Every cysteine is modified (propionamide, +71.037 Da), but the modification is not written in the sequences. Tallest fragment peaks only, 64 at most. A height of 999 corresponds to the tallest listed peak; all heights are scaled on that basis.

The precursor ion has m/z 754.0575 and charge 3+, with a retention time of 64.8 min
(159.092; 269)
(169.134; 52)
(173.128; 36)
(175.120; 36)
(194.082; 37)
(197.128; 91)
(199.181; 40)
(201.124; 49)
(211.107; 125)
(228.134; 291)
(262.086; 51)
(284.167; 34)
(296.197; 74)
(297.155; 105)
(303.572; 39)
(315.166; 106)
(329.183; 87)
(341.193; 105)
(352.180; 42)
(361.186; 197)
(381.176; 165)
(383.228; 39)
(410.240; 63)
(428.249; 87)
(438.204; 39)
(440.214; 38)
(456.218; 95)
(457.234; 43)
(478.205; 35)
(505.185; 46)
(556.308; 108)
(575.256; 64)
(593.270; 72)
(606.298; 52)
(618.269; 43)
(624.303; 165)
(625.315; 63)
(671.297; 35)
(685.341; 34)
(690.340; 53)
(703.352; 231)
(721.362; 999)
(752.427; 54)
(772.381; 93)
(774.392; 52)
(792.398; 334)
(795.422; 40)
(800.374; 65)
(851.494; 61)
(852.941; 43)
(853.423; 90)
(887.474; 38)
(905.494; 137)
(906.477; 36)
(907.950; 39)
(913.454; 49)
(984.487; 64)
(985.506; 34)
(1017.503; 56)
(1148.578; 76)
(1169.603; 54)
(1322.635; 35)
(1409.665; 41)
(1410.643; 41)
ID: VQSLQPVVSCGWLAPPAN(deam)GHK
Probability correct: 0.98
PTMs: deamidation on N18
Molecular formula: C101H158N28O29S
Mass error: +1.6 ppm
Matched intensity: 74%
Backbone bonds with an ion: 16 of 20
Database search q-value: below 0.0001
Observed mass: 2259.151 Da
Residues the ladder does not order: V1-Q2, P6-V7, P16-A17, H20-K21
Marked peaks: W immonium at 159.092; internal PV-CO at 169.134; internal SL-CO at 173.128; internal PV at 197.128; internal SL at 201.124; b2-NH3 at 211.107; b2 at 228.134; internal SC at 262.086; y2 at 284.167; internal PVV at 296.197; b3-H2O at 297.155; b3 at 315.166; internal QSL at 329.183; y3 at 341.193; y7++ at 361.186; internal PPAN(deam) at 381.176; internal PVVS at 383.228; b4-H2O at 410.240; b4 at 428.249; y4 at 456.218; internal PAN(deam)GH at 478.205; internal SCGW at 505.185; b5 at 556.308; internal PPAN(deam)GH at 575.256; y6 at 624.303; y7 at 721.362; b7 at 752.427; y8 at 792.398; b8 at 851.494; y16++ at 852.941; y9 at 905.494; y17-H2O++ at 907.950; y11 at 1148.578; b11 at 1169.603; y12 at 1322.635; y13 at 1409.665

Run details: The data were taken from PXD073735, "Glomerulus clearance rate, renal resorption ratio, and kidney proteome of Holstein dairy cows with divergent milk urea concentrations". This one is from Bos taurus. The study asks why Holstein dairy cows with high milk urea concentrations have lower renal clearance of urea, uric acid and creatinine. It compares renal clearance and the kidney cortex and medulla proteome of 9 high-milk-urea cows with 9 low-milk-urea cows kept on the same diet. The sample: strain: German Holstein; material: kidney cortex and medulla; medium: total mixed ration, 15% crude protein. Protein cleavage by trypsin. The peptides were measured on Q Exactive HF.